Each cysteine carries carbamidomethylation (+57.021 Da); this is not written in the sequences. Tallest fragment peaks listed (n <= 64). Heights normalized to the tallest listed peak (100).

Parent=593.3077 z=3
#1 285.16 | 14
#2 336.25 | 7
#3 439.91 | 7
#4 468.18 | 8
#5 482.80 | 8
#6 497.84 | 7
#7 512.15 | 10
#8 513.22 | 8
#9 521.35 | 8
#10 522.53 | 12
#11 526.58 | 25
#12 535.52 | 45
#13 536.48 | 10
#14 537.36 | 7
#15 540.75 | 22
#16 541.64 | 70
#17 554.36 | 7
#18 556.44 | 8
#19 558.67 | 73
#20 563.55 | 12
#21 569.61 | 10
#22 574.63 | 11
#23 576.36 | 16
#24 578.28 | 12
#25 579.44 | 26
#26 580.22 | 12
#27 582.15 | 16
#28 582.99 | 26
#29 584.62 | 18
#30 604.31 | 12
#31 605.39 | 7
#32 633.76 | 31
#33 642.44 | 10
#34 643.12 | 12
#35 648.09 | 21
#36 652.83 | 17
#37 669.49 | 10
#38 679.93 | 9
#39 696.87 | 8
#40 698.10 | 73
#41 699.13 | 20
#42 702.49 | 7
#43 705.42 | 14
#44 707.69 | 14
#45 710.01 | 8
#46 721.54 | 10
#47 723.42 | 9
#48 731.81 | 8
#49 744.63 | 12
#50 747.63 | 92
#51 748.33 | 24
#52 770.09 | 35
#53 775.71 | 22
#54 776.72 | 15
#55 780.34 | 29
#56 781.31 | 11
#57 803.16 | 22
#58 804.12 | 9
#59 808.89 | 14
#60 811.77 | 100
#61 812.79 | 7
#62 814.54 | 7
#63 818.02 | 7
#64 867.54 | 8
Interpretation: GVQVETISSGDGRTFPK
Assignment confidence: 99%
Calculated mass: 1776.9006 Da | Mass error: +0.4 ppm | Share of listed intensity explained: 37% | Bonds covered: 8 of 16 | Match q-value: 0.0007 | Protein: Peptidyl-prolyl cis-trans isomerase FKBP1A (Fkbp1a, Q62658) | Organism: Rattus norvegicus | Precursor neutral mass: 1776.901 Da
Ion assignments: 705.42 is y6, 482.80 is y9²⁺, 526.58 is y10²⁺, 582.99 is y11²⁺, 633.76 is y12²⁺, 698.10 is y13²⁺, 747.63 is y14²⁺, 811.77 is y15²⁺, 541.64 is y15³⁺, 285.16 is b3, 814.54 is b8

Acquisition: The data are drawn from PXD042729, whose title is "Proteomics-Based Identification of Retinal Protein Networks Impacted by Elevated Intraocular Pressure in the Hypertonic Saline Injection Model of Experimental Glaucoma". The sample was sourced from Rattus norvegicus. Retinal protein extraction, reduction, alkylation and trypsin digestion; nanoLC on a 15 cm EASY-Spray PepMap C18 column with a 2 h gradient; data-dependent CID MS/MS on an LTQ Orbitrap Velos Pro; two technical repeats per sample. Recorded for this sample: strain: Brown Norway; material: retina; health: ocular hypertension; treatment: hypertonic saline episcleral vein injection; time: 3 weeks after ocular hypertension. Cleavage enzyme: trypsin. MS/MS acquired on LTQ Orbitrap Velos. Fragments were measured at unit resolution, so match them within 0.5 m/z.